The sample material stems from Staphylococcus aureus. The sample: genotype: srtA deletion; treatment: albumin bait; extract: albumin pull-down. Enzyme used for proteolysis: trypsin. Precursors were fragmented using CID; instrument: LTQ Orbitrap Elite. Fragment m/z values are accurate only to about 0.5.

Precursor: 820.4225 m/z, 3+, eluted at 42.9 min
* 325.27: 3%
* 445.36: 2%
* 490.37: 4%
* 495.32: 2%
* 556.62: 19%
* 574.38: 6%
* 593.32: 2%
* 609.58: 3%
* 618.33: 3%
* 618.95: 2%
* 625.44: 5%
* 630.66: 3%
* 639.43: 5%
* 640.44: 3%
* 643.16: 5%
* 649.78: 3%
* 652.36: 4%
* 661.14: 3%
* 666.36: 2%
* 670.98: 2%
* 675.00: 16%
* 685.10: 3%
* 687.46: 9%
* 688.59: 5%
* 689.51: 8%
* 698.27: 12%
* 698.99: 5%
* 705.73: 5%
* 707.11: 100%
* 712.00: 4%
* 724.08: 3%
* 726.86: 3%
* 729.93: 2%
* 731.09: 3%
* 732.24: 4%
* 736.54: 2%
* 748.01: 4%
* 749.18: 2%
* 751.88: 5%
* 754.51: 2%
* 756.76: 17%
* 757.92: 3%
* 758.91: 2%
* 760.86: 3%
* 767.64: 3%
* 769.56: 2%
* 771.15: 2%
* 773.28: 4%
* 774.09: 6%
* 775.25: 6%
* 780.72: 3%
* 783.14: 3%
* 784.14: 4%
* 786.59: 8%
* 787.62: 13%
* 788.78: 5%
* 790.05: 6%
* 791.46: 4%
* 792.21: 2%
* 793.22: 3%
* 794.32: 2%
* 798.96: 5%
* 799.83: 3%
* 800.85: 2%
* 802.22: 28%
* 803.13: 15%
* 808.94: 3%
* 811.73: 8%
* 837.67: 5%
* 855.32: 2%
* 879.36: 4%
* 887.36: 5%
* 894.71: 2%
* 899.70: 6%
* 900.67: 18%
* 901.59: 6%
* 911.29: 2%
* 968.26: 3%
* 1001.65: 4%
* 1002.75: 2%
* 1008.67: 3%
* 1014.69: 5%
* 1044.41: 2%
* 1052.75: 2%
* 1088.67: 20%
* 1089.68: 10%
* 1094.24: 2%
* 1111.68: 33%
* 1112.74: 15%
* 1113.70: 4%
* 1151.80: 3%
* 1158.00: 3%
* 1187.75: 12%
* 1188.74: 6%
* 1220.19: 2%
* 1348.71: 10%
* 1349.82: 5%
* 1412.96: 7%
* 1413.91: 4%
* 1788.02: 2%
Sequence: VKLAIDM[Oxidation]M[Oxidation]GGDNAPDIVLEAVQK
Estimated confidence: 0.99
Calculated monoisotopic mass: 2458.2447 Da
Precursor mass error: +0.4 ppm
Matched intensity: 23%
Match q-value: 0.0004
Organism: Staphylococcus aureus
Observed mass: 2458.246 Da
Order not fixed by the main ion series: V1-N12, A20-K23
Peak assignments:
- 445.36: y4
- 556.62: y10^2+
- 574.38: y5
- 639.43: b12^2+
- 675.00: b13^2+
- 687.46: y6
- 786.59: y7
- 787.62: b7 or y22^3+
- 899.70: y8
- 1014.69: y9
- 1111.68: y10
- 1112.74: y10 isotope
- 1348.71: b13
- 1349.82: b13 isotope